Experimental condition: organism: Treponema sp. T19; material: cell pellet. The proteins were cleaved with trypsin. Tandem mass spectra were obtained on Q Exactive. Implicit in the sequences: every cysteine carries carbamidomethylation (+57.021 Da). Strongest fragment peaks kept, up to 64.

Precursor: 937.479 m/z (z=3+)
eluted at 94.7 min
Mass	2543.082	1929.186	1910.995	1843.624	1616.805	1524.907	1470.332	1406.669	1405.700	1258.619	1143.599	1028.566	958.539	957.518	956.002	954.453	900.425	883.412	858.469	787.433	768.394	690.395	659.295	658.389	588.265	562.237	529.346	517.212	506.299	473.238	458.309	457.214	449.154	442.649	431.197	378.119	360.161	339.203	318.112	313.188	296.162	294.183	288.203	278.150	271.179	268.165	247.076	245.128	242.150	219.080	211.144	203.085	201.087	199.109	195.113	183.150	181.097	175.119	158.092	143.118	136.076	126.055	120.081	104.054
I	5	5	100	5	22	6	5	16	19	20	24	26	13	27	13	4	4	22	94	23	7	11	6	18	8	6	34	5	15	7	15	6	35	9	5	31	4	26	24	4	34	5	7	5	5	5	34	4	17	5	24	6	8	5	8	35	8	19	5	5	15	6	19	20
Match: MDMAIQPIPPTPLFDDAVAEEAGILR
Posterior probability: 0.99
Cleavages seen: 16 of 25 | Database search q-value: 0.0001 | Observed mass: 2809.415 Da | Stretches of unproven order: M1-D2, Q6-I8, P9-L13, A17-V18, G23-I24
Identified fragments: 104.054: imm(M), 120.081: imm(F), 158.092: y1-NH3, 175.119: y1, 181.097: PT-H2O internal, 183.150: PI-CO internal, 195.113: PP internal, 199.109: PT internal, 201.087: AE internal, 203.085: MA internal, 211.144: PI internal, 219.080: a2, 242.150: IQ internal, 247.076: b2, 271.179: y2-NH3, 278.150: PPT-H2O internal, 288.203: y2, 296.162: PPT internal, 313.188: AIQ internal, 318.112: DMA internal, 339.203: IQP internal, 378.119: b3, 431.197: DMAI internal, 449.154: b4, 458.309: y4, 473.238: PLFD internal, 506.299: PIPPT internal, 529.346: y5, 562.237: b5, 588.265: PLFDD internal, 658.389: y6, 787.433: y7, 858.469: y8, 883.412: b8-NH3, 900.425: b8, 956.002: y18^2, 1028.566: y10, 1143.599: y11, 1258.619: y12, 1405.700: b13, 1910.995: y18